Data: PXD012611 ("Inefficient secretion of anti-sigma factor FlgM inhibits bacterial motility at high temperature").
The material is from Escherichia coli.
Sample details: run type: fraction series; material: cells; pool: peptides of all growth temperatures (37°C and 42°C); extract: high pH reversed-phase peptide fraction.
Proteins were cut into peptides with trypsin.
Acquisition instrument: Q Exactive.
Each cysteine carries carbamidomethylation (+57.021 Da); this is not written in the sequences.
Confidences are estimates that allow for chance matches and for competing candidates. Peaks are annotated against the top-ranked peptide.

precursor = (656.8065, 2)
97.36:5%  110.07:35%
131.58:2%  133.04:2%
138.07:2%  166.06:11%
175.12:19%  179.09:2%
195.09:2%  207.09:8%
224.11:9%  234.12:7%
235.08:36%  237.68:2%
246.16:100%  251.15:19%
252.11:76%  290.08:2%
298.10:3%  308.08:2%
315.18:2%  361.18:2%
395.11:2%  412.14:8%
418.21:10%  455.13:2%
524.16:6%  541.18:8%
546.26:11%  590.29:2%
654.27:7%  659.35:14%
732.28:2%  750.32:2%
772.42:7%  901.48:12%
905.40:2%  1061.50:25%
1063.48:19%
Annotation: 246.16: y2+; 252.11: b2+; 235.08: b2-NH3+; 110.07: immonium H; 1061.50: y9+; 175.12: y1+; 659.35: y6+; 901.48: y8+; 546.26: y5+; 418.21: y4+; 224.11: a2+; 412.14: b3+; 541.18: b4+; 654.27: b5+; 772.42: y7+; 524.16: b4-NH3+; 298.10: internal HC; 750.32: b6-NH3+; 395.11: b3-NH3+; 361.18: y3+; 133.04: immonium C(cam); 290.08: internal CE
Top hit: NHCEILQGN(+0.98)AR
Certainty: near certain
Mods: deamidation on N9
Theoretical neutral mass: 1311.5990 Da
Mass error: -0.4 ppm
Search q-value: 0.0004
Protein: Soluble pyridine nucleotide transhydrogenase (sthA, Q8X727)
Protein's organism: Escherichia coli
Observed mass: 1311.598 Da
Order not fixed by the main ion series: N1-H2